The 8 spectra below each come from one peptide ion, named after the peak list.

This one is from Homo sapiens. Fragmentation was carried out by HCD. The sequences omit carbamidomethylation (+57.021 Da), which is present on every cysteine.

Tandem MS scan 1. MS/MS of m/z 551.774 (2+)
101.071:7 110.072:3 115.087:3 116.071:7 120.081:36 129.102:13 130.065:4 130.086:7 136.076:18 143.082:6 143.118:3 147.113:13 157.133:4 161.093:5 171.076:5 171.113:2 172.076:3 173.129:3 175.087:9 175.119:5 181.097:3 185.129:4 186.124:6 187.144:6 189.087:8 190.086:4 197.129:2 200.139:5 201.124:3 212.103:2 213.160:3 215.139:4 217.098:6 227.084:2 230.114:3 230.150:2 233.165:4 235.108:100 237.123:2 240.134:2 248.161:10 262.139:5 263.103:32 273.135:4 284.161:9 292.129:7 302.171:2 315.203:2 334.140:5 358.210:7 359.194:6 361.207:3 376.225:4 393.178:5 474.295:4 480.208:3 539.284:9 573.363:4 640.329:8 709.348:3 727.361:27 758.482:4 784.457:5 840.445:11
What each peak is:
  101.071 Imm-Q
  120.081 Imm-F
  129.102 y1-H2O
  130.086 y1-NH3
  136.076 Imm-Y
  147.113 y1
  161.093 internal ST-CO
  171.076 internal ST-H2O
  173.129 internal LS-CO
  189.087 internal ST
  201.124 internal LS
  212.103 internal QT-H2O
  230.114 internal QT
  230.150 y2-H2O
  235.108 a2
  248.161 y2
  263.103 b2
  284.161 internal LST-H2O
  292.129 internal YQ
  302.171 internal LST
  358.210 y3-H2O
  359.194 y3-NH3
  393.178 internal TYQ
  480.208 internal STYQ
  539.284 y4
  640.329 y5
  709.348 y6-H2O
  727.361 y6
  840.445 y7
Possible identities:
#1 DFLSTYQTK (high, 99%)

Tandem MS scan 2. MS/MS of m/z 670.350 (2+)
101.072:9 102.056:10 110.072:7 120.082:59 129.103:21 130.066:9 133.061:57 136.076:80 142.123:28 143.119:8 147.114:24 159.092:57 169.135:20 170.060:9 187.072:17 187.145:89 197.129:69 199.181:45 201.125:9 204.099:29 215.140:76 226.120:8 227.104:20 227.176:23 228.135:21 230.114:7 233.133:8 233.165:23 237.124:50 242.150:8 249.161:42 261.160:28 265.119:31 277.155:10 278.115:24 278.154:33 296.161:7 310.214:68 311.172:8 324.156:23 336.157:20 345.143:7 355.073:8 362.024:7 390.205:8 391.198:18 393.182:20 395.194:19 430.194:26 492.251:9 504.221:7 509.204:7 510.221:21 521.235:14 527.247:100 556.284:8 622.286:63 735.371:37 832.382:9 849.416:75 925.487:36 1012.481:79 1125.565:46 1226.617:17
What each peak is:
  101.072 Imm-Q
  129.103 y1-H2O
  136.076 Imm-Y
  147.114 y1
  187.145 a2
  197.129 b2-H2O
  215.140 b2
  228.135 internal NL
  230.114 internal TQ
  249.161 internal LY-CO
  277.155 internal LY
  278.115 internal YN
  278.154 y2
  310.214 b3-H2O
  345.143 internal TQD
  391.198 internal LYN
  393.182 y3
  504.221 y4-NH3
  521.235 y4
  622.286 y5
  735.371 y6
  832.382 y7-NH3
  849.416 y7
  1012.481 y8
  1125.565 y9
  1226.617 y10
Possible identities:
#1 LTLYNLTQDMK (high, 99%)

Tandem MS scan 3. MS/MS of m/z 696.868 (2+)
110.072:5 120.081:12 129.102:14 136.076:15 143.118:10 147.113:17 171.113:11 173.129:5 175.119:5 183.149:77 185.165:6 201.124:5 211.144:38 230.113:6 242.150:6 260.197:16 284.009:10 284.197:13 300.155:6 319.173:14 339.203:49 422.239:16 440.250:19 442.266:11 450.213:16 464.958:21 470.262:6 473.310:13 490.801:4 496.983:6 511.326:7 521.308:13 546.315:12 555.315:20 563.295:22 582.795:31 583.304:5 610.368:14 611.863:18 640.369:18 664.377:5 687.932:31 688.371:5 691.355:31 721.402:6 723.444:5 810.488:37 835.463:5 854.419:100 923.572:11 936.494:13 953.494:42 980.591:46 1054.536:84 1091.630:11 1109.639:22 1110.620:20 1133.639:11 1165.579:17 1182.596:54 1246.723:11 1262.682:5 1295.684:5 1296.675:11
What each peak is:
  136.076 Imm-Y
  173.129 internal TV-CO
  175.119 y1
  183.149 a2
  201.124 internal TV
  211.144 b2
  230.113 internal QT
  242.150 internal LQ
  319.173 y3
  339.203 b3
  422.239 b4-H2O
  440.250 b4
  442.266 internal LQTV
  450.213 y4
  521.308 b5-H2O
  563.295 y5
  582.795 y10-H2O^2+
  691.355 y6
  854.419 y7
  953.494 y8
  1054.536 y9
  1165.579 y10-NH3
  1182.596 y10
  1295.684 y11
Possible identities:
#1 PLQTVYQLMSGR (high, 99%)

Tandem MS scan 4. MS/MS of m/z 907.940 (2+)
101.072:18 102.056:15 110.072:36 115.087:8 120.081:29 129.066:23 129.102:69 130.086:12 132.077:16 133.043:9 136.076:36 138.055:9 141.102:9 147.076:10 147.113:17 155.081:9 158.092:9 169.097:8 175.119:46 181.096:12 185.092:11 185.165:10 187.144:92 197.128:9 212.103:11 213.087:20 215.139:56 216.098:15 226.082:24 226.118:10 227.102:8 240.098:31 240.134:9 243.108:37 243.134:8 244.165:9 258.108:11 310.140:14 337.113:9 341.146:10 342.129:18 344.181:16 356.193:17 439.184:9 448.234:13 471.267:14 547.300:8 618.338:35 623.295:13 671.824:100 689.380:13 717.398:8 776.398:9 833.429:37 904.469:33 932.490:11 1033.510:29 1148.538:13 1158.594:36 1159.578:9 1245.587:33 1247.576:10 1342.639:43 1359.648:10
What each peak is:
  101.072 Imm-Q
  102.056 Imm-E
  129.066 internal AG
  133.043 Imm-C(cam)
  158.092 y1-NH3
  175.119 y1
  185.092 internal PD-CO
  187.144 a2
  197.128 b2-H2O
  213.087 internal PD
  215.139 b2
  216.098 internal AGS
  226.118 internal QP
  240.098 internal EQ-H2O
  243.134 internal LE
  258.108 internal EQ
  310.140 internal PPD
  342.129 internal PDE
  344.181 b3
  439.184 internal PPDE
  448.234 y3
  547.300 y4
  618.338 y5
  623.295 y12^2+
  671.824 y13^2+
  689.380 y6
  833.429 y8
  904.469 y9
  1033.510 y10
  1148.538 y11
  1245.587 y12
  1342.639 y13
Possible identities:
#1 TLEQPPDEAGSAAVCLR via the M+1 peak (fairly high, 90%)

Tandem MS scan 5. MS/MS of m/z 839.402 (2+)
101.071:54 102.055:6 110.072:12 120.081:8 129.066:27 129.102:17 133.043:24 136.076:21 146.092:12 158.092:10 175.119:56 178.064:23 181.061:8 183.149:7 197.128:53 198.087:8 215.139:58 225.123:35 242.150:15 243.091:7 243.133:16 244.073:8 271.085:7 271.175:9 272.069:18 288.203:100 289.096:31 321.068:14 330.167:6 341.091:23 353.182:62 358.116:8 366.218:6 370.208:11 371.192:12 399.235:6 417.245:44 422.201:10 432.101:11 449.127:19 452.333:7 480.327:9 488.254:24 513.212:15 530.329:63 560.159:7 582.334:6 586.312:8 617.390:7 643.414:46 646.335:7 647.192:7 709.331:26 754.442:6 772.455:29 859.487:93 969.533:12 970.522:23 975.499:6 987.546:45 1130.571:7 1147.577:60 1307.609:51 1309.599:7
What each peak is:
  101.071 Imm-Q
  102.055 a1
  133.043 Imm-C(cam)
  158.092 y1-NH3
  175.119 y1
  215.139 a2
  225.123 b2-H2O
  242.150 internal LQ
  243.133 b2
  271.175 y2-NH3
  288.203 y2
  289.096 internal QC
  321.068 internal CC
  330.167 internal SEI
  353.182 b3-H2O
  371.192 b3
  399.235 y3-H2O
  417.245 y3
  449.127 internal QCC
  513.212 b4-H2O
  530.329 y4
  643.414 y5
  709.331 y11-H2O^2+
  754.442 y6-H2O
  772.455 y6
  859.487 y7
  969.533 y8-H2O
  970.522 y8-NH3
  987.546 y8
  1147.577 y9
  1307.609 y10
Possible identities:
#1 ELQCCQSEILELR (high, 99%)

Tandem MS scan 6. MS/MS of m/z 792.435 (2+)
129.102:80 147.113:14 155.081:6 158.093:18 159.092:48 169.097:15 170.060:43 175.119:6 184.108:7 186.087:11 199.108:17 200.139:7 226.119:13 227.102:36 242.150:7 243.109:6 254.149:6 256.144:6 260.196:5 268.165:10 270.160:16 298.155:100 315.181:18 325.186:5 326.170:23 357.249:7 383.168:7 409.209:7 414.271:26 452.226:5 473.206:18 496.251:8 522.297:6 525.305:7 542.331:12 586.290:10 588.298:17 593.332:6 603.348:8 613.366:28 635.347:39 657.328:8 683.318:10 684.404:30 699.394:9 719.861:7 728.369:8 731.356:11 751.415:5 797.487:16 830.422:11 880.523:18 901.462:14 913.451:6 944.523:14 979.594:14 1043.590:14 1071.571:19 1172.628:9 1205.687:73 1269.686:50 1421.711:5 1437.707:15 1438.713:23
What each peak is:
  129.102 y1-H2O
  147.113 y1
  155.081 internal GP
  158.093 internal QG-CO
  159.092 Imm-W
  186.087 internal QG
  199.108 internal PE-CO
  227.102 internal PE
  260.196 y2
  268.165 internal GPL
  298.155 b2-NH3
  315.181 b2
  326.170 internal PEV
  357.249 y3
  414.271 y4
  473.206 internal PEVM[Oxidation]
  522.297 y10^2+
  525.305 y5-NH3
  542.331 y5
  586.290 internal PEVM[Oxidation]I
  603.348 y12-CH4SO^2+
  613.366 y6
  635.347 y12^2+
  657.328 internal PEVM[Oxidation]IA
  684.404 y7
  699.394 y13^2+
  797.487 y8
  880.523 y9-CH4SO
  944.523 y9
  979.594 y10-CH4SO
  1043.590 y10
  1172.628 y11
  1205.687 y12-CH4SO
  1269.686 y12
Possible identities:
#1 WKPEVM[Oxidation]IAAQGPLK (high, 99%)

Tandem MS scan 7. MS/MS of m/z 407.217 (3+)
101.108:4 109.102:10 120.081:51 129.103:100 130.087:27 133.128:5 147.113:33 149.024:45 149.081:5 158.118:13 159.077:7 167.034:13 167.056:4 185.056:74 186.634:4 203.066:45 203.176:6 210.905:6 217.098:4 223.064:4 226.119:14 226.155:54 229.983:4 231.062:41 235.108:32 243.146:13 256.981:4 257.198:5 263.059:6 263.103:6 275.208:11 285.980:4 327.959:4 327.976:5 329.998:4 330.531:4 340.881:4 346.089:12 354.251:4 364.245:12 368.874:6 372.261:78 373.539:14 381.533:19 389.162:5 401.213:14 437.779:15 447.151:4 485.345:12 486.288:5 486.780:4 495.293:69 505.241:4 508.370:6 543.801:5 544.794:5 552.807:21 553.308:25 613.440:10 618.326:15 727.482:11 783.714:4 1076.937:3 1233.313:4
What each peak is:
  101.108 Imm-K
  120.081 Imm-F
  129.103 y1-H2O
  130.087 y1-NH3
  147.113 y1
  186.634 y3^2+
  203.066 a2
  226.155 internal PK
  231.062 b2
  235.108 internal DF-CO
  243.146 internal NK
  257.198 y2-H2O
  263.103 internal DF
  275.208 y2
  330.531 y8^3+
  346.089 b3
  354.251 y3-H2O
  364.245 y6^2+
  368.874 y9^3+
  372.261 y3
  401.213 precursor-H2O^3+
  437.779 y7^2+
  485.345 y4
  486.288 y8-H2O^2+
  486.780 y8-NH3^2+
  495.293 y8^2+
  505.241 internal DFNK
  543.801 y9-H2O^2+
  552.807 y9^2+
  553.308 y9^2+ 13C
  613.440 y5
  727.482 y6
Possible identities:
#1 DDDFNKLPKK (high, 99%)

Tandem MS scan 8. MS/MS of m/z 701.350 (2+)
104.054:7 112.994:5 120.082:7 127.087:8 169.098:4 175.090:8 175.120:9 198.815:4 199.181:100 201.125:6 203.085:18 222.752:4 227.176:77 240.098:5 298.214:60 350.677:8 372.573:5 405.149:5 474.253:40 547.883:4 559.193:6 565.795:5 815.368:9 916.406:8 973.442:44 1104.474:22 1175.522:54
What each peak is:
  104.054 Imm-M
  169.098 internal PA
  175.090 internal AM-CO
  175.120 y1
  199.181 a2
  203.085 internal AM
  227.176 b2
  298.214 b3
  350.677 y6^2+
  474.253 y4
  815.368 y7
  973.442 y9
  1175.522 y11
Possible identities:
#1 LIAMGTDPEPAMR (high, 99%)